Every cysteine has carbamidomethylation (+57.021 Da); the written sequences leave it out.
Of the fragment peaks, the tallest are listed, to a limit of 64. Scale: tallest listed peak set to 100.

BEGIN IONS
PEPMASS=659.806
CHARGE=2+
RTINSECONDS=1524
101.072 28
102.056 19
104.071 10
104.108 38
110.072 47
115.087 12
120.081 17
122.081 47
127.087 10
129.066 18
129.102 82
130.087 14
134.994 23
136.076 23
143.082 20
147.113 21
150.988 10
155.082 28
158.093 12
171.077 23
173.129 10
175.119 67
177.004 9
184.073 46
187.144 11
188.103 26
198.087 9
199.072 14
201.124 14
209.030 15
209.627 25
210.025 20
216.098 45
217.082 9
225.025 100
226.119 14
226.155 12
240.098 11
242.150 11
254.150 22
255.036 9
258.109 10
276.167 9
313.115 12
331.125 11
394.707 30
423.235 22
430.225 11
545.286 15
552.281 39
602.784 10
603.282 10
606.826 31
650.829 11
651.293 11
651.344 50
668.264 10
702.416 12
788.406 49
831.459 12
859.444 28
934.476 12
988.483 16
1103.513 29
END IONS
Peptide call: NTDEAHVEFTR - high
Formula: C55H83N17O21
Monoisotopic mass: 1317.5949 Da
Intensity explained: 42%
Cleavages seen: 10 of 10
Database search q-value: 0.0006
Residues whose order the peaks leave open: none
Labelled peaks: 102.056 is imm E | 110.072 is imm H | 120.081 is imm F | 158.093 is y1-NH3 | 175.119 is y1 | 188.103 is a2 | 198.087 is b2-H2O | 199.072 is b2-NH3 | 216.098 is b2 | 276.167 is y2 | 313.115 is b3-H2O | 331.125 is b3 | 394.707 is y6²⁺ | 423.235 is y3 | 430.225 is y7²⁺ | 552.281 is y4 | 602.784 is y10²⁺ | 603.282 is y10²⁺ 13C | 651.293 is parent-NH3²⁺ | 651.344 is y5 | 668.264 is b6 | 788.406 is y6 | 859.444 is y7 | 988.483 is y8 | 1103.513 is y9

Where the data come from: Species of origin: Macrostomum lignano. Conditions of this sample: strain: DV1. The enzyme used for digestion was trypsin. Instrument = Q Exactive; fragmentation = HCD.